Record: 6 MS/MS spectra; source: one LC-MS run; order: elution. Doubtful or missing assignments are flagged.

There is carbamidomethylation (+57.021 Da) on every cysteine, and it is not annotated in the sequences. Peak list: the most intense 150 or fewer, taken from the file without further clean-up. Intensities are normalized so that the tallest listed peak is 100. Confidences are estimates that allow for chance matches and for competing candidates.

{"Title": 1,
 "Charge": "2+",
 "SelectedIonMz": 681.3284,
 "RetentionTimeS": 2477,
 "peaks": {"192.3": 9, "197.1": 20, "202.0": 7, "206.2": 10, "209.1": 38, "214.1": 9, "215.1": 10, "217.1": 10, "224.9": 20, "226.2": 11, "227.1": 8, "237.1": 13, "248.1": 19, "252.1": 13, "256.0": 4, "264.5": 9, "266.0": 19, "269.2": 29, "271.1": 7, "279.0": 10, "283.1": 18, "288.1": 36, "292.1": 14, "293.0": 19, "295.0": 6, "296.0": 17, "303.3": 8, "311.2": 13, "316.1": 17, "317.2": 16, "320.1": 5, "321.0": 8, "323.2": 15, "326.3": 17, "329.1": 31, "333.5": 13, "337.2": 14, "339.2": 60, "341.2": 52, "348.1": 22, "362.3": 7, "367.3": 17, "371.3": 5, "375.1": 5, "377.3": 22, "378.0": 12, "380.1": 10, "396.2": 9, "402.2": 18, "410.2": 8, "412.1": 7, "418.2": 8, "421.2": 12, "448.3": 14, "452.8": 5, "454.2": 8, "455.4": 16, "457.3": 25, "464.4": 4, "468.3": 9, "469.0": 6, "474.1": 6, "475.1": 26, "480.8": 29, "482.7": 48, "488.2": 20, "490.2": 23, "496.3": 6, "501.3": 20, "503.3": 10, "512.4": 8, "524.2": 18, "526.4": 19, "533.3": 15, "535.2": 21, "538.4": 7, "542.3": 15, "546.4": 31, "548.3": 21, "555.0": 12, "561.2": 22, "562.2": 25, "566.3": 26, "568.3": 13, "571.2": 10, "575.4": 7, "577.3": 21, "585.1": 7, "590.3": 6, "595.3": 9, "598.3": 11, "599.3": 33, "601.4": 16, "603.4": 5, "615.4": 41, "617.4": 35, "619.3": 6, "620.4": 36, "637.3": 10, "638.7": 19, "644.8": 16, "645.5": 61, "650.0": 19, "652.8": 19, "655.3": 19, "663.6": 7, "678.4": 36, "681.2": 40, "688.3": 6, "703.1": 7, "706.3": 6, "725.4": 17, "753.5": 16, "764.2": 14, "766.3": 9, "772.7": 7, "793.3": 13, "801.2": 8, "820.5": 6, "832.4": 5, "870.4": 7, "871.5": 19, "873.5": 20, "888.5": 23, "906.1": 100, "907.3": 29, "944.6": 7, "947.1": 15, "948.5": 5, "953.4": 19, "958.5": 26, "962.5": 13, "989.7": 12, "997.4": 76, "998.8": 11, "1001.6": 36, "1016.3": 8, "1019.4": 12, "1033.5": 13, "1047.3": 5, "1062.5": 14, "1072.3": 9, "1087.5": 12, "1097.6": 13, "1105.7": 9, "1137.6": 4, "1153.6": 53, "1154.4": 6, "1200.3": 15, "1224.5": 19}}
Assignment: HAGVYASDAEAE[+14.0157]K
Conf.: 0.35
Lower-ranked matches: none of these (prob. 0.65)
Precursor neutral mass: 1360.642 Da
What each peak is: b2 = 209.1, b3-H2O = 248.1, y4 = 490.2, y5 = 561.2, y11++ = 577.3, b6 = 599.3, y9 = 997.4, b10 = 1001.6, y11 = 1153.6, y11 isotope = 1154.4, y12 = 1224.5

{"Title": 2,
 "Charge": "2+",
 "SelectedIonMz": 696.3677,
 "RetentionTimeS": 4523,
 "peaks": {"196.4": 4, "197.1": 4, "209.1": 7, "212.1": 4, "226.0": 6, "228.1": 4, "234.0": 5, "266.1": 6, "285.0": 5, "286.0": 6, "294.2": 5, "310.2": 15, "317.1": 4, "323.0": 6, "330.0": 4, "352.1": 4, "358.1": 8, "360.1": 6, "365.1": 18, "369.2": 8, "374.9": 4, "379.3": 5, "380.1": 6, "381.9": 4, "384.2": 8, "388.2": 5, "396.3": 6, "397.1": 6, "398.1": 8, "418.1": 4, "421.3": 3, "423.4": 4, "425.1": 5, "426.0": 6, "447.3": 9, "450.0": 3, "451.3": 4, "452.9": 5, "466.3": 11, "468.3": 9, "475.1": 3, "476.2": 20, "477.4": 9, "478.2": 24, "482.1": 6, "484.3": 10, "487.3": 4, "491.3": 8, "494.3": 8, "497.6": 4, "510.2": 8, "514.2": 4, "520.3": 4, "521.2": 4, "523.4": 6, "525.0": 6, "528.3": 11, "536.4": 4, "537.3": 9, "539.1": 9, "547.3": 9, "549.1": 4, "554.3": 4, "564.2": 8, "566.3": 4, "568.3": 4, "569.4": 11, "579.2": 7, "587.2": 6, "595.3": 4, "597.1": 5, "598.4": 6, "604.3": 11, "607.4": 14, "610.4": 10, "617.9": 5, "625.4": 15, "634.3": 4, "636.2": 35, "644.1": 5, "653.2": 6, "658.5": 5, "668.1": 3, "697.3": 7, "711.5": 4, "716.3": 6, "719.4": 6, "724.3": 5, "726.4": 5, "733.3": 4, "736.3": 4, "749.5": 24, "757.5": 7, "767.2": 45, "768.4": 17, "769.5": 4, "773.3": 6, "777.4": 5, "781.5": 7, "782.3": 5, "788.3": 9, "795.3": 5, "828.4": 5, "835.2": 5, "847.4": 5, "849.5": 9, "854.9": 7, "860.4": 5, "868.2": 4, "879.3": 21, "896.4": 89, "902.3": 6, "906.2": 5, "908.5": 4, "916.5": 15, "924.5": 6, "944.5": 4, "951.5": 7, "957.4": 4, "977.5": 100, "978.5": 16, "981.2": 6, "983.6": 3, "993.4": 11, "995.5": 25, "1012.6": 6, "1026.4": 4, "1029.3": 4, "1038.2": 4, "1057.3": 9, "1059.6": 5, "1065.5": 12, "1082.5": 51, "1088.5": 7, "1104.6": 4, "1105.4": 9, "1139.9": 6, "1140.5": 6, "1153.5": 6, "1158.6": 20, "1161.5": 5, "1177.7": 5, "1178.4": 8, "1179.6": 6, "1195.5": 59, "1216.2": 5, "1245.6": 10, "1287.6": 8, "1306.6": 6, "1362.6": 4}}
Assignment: PVISVEYQNQSK
Conf.: 0.99
Precursor neutral mass: 1390.721 Da; Order not fixed by the main ion series: P1-V2, N9-Q10
What each peak is: b2 = 197.1, y2 = 234.0, b3 = 310.2, a4 = 369.2, y6++ = 384.2, a5 = 468.3, y4 = 476.2, b5-H2O = 478.2, y5-NH3 = 587.2, y5 = 604.3, b6-H2O = 607.4, b6 = 625.4, y6 = 767.2, b7 = 788.3, y7-NH3 = 879.3, y7 = 896.4, b8 = 916.5, y8 = 995.5, b9-H2O = 1012.6, y9-NH3 = 1065.5, y9 = 1082.5, b10-H2O = 1140.5, b10 = 1158.6, y10 = 1195.5, b11 = 1245.6

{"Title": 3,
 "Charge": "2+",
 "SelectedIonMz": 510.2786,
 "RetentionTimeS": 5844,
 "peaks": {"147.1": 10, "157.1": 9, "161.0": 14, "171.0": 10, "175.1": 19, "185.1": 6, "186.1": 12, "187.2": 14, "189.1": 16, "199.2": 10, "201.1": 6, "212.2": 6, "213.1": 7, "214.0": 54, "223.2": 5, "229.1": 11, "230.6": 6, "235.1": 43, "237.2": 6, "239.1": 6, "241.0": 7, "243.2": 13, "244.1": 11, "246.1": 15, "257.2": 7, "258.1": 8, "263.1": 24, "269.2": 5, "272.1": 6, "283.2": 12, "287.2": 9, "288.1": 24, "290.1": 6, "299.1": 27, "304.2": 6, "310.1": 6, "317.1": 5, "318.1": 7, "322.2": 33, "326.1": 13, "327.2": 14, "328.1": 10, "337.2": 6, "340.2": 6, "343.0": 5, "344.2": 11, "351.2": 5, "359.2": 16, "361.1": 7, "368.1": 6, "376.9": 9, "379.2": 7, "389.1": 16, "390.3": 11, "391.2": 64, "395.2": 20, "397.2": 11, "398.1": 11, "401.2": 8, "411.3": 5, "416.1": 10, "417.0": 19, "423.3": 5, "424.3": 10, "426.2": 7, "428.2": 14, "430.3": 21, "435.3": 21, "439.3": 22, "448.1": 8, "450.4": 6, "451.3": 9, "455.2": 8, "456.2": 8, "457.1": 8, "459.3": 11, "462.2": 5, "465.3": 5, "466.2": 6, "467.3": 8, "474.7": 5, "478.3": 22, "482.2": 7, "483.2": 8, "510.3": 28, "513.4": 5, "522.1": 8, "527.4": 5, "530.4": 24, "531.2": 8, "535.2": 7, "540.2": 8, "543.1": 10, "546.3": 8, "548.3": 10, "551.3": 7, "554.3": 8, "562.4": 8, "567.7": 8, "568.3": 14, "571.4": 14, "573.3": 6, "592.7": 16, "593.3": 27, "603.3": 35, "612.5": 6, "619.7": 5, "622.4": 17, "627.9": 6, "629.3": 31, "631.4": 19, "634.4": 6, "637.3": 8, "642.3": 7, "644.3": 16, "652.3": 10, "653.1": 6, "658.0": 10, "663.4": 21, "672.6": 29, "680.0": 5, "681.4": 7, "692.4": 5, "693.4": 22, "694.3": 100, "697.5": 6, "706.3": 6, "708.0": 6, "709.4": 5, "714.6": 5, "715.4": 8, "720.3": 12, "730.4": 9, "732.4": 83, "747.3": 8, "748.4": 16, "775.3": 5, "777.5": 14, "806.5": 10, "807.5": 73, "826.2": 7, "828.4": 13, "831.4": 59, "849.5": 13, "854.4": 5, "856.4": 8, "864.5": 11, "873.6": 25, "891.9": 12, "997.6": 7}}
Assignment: GMVEIVTE[+14.0157]K
Conf.: 0.85
Lower-ranked matches: none of these (prob. 0.15)
Precursor neutral mass: 1018.543 Da; Order not fixed by the main ion series: G1-M2
What each peak is: y1 = 147.1, a2 = 161.0, b2-H2O = 171.0, b2 = 189.1, y2-H2O = 272.1, b3 = 288.1, y2 = 290.1, y3 = 391.2, b5 = 530.4, b5 isotope = 531.2, y5 = 603.3, b6 = 629.3, y6-NH3 = 715.4, b7 = 730.4, y6 = 732.4, y7 = 831.4

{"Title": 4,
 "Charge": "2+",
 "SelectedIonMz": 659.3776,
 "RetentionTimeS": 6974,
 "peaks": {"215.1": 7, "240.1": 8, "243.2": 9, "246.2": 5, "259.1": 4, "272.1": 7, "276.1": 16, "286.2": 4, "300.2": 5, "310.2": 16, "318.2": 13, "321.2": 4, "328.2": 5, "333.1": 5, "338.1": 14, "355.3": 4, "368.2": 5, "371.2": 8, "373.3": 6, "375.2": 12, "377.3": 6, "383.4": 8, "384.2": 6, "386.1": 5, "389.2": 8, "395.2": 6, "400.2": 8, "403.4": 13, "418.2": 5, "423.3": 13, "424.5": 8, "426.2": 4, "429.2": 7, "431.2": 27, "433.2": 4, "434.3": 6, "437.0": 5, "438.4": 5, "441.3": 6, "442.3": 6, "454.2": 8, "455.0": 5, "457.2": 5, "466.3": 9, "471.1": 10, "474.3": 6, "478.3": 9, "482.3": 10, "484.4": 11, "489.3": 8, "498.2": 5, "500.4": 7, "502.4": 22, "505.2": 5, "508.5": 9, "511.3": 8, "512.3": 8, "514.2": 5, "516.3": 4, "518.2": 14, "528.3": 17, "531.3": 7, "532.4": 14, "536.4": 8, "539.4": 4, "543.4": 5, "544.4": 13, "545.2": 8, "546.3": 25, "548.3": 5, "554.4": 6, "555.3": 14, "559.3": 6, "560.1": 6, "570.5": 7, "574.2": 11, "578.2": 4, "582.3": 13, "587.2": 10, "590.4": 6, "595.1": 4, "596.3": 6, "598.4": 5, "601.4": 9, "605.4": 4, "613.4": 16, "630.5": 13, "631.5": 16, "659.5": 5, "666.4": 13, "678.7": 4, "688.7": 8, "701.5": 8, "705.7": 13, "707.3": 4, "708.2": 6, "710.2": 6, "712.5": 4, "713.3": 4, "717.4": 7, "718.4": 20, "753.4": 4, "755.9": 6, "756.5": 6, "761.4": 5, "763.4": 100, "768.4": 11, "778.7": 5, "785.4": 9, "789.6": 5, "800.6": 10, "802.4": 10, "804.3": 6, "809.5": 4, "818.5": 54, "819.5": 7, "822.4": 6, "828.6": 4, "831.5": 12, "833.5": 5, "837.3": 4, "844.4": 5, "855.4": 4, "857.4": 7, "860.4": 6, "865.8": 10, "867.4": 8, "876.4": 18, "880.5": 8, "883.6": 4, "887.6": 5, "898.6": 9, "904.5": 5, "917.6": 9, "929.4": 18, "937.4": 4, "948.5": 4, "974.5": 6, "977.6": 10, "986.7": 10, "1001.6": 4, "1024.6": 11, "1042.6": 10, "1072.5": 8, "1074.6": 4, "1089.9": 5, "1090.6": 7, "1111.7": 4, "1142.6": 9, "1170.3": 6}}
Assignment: AVE[+14.0157]SVTSQLLTR
Conf.: 0.85
Lower-ranked matches: none of these (prob. 0.15)
Precursor neutral mass: 1316.741 Da; Order not fixed by the main ion series: A1-S4, T11-R12
What each peak is: y2 = 276.1, a3 = 286.2, a4 = 373.3, y3 = 389.2, b5-H2O = 482.3, y4-H2O = 484.4, b5 = 500.4, y4 = 502.4, b6 = 601.4, y5-NH3 = 613.4, y5 = 630.5, y6 = 717.4, y7 = 818.5, y7 isotope = 819.5, y8 = 917.6, b9 = 929.4, b10-H2O = 1024.6, b10 = 1042.6

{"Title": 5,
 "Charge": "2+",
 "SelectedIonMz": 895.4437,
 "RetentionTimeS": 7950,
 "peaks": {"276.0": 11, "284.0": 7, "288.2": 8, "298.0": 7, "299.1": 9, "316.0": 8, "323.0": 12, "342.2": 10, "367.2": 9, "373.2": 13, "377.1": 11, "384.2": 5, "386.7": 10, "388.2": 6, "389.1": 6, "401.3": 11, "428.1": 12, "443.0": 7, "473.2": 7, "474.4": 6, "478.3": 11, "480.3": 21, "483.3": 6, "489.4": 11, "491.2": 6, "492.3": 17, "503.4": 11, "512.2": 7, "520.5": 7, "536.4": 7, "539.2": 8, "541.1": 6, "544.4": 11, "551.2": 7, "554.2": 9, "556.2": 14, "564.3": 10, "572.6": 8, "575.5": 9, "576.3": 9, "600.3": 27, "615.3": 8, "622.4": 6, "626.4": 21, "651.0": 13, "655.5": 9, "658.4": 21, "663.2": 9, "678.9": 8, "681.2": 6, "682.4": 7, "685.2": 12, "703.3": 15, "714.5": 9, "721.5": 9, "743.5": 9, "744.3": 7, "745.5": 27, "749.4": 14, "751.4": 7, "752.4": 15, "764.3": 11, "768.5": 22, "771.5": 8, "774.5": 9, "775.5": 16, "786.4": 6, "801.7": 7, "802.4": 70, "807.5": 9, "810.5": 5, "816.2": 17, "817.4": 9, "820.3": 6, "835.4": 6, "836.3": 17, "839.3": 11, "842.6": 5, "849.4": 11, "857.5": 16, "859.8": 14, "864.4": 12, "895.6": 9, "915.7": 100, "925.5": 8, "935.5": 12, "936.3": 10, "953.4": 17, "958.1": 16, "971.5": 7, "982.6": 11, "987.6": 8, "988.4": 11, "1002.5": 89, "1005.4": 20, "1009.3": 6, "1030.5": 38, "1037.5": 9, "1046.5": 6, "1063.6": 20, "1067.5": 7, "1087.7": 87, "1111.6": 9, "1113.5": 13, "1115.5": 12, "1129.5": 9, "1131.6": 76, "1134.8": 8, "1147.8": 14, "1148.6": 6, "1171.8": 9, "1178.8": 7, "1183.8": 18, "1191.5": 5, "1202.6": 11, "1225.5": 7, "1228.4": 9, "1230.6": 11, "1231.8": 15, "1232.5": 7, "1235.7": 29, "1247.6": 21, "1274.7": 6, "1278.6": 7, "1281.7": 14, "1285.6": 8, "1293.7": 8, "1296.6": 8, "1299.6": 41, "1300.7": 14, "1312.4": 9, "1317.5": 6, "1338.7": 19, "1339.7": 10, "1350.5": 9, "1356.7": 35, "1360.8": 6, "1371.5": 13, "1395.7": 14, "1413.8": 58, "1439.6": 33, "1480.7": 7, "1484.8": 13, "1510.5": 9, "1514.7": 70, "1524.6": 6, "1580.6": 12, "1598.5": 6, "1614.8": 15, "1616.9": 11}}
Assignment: FQTGGPDGDLGSNE[+14.0157]LLR
Conf.: 0.90
Precursor neutral mass: 1788.873 Da; Order not fixed by the main ion series: F1-Q2, L16-R17
What each peak is: b2 = 276.0, y2 = 288.2, b3 = 377.1, y3-NH3 = 384.2, y3 = 401.3, b5-H2O = 473.2, b5 = 491.2, y4 = 544.4, y5 = 658.4, y13++ = 678.9, b7 = 703.3, y6 = 745.5, y7 = 802.4, y8 = 915.7, b10-NH3 = 971.5, b10 = 988.4, y9 = 1030.5, y10 = 1087.7, b12-NH3 = 1115.5, y11 = 1202.6, y12-H2O = 1281.7, y12 = 1299.6, y12 isotope = 1300.7, y13-H2O = 1338.7, y13-H2O isotope = 1339.7, y13 = 1356.7, b14-H2O = 1371.5, y14-H2O = 1395.7, y14 = 1413.8, b15-H2O = 1484.8, y15 = 1514.7

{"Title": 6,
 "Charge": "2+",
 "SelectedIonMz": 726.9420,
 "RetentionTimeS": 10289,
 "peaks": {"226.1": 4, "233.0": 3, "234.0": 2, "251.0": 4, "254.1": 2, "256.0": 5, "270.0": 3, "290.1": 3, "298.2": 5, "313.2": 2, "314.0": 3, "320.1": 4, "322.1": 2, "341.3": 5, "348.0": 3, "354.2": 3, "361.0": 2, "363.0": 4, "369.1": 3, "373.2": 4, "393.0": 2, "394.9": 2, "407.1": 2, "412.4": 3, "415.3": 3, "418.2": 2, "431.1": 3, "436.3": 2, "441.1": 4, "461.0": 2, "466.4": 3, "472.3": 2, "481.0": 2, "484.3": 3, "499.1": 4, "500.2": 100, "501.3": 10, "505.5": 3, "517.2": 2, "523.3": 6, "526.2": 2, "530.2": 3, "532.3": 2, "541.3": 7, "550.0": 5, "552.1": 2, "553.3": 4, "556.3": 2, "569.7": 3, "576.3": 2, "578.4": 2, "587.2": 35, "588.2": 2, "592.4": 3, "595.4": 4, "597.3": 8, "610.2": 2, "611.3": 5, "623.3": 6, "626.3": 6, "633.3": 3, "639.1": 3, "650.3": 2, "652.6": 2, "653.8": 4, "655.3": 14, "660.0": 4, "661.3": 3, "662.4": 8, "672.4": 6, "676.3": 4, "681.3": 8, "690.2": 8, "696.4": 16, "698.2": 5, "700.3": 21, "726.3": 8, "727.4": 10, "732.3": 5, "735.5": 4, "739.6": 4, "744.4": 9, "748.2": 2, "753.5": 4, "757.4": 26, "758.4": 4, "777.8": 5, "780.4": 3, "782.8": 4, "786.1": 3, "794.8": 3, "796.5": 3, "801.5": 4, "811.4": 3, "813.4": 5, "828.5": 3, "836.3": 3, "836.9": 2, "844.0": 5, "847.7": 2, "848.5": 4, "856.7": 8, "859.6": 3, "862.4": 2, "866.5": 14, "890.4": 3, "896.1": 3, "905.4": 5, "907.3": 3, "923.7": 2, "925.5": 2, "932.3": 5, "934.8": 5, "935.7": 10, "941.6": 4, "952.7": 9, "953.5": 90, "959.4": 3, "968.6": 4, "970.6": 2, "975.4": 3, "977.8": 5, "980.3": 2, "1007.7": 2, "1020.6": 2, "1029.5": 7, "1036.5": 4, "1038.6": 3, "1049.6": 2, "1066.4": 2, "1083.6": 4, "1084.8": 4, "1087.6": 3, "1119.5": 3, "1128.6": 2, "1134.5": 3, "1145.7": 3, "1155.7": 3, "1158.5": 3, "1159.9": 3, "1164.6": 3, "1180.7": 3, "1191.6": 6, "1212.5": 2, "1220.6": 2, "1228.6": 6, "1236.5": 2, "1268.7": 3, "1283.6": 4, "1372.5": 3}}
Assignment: AIIADLVGLSPLE[+14.0157]K
Conf.: 0.90
Precursor neutral mass: 1451.869 Da; Order not fixed by the main ion series: A1-I2, P11-L12, E13-K14
What each peak is: y2 = 290.1, b3 = 298.2, b4 = 369.1, b5 = 484.3, y4 = 500.2, y4 isotope = 501.3, y5 = 587.2, y5 isotope = 588.2, b6 = 597.3, b7 = 696.4, y6 = 700.3, b8 = 753.5, y7 = 757.4, y7 isotope = 758.4, b9-H2O = 848.5, y8 = 856.7, b9 = 866.5, b10 = 953.5, b12-H2O = 1145.7, y11 = 1155.7, y12 = 1268.7

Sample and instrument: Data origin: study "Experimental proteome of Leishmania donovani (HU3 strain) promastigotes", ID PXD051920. The sample derives from Leishmania donovani. Experimental condition: strain: HU3; material: promastigote cells; time: mid-logarithmic growth phase; medium: RPMI with 10% fetal bovine serum and hemin. For digestion, trypsin was used. What were the spectra measured on? LTQ Orbitrap Velos. MS2 resolution: low (0.5 m/z tolerance).